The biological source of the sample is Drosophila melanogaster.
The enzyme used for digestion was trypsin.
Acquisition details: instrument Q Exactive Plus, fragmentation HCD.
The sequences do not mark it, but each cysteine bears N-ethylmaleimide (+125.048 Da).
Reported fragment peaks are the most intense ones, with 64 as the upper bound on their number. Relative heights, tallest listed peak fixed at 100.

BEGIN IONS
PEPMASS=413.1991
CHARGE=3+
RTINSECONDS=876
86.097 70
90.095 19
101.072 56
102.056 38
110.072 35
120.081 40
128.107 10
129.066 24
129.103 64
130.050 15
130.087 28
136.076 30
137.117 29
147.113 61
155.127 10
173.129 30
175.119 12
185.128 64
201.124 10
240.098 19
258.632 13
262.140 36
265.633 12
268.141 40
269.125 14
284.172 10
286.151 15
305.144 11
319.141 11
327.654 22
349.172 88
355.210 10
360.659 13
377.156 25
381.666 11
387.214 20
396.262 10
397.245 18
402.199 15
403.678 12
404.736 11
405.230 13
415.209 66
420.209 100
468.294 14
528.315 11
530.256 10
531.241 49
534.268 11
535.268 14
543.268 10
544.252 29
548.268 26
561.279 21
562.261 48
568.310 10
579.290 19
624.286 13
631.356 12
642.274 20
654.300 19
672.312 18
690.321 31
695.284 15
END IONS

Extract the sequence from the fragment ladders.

The precursor ion (m/z 413.1991, charge 3+) has a neutral mass of 1236.575 Da.

In the y series, reading runs from the C-terminus and begins at water plus a proton (19.018):
y1 147.113: +128.095 = K
y2 262.140: +115.027 = D
y3 349.172: +87.032 = S
y4 420.209: +71.037 = A
y5 548.268: +128.059 = Q
From the final y ion to the full peptide (MH+): 689.31 = a stretch of undetermined residues

The b-ion series, read from the N-terminus, with a start of 1.007 (one proton):
b2 286.151: +285.144 = possibly E + R, or V + W
b4 562.261: +276.110 = possibly E + F
b5 690.321: +128.060 = Q

The steps fix (285.144 Da)(276.110 Da)QQASDK, where a mass stands for residues that they leave open.

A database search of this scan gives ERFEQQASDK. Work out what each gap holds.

ER accounts for the 285.144 gap (calc. 285.144).
FE accounts for the 276.110 gap (calc. 276.111).
Peptide mass: 1236.573 Da (calculated).

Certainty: near certain
Assignments: Q immonium 101.07, a1 102.06, F immonium 120.08, y1-H2O 129.10, y1-NH3 130.09, y1 147.11, y2 262.14, y5-H2O^2 265.63, b2-H2O 268.14, b2-NH3 269.13, b2 286.15, y3 349.17, y4-H2O 402.20, b3-H2O 415.21, y4 420.21, y5-H2O 530.26, y5-NH3 531.24, a4 534.27, b4-H2O 544.25, y5 548.27, internal RFEQ 561.28, b4 562.26, b5-H2O 672.31, b5 690.32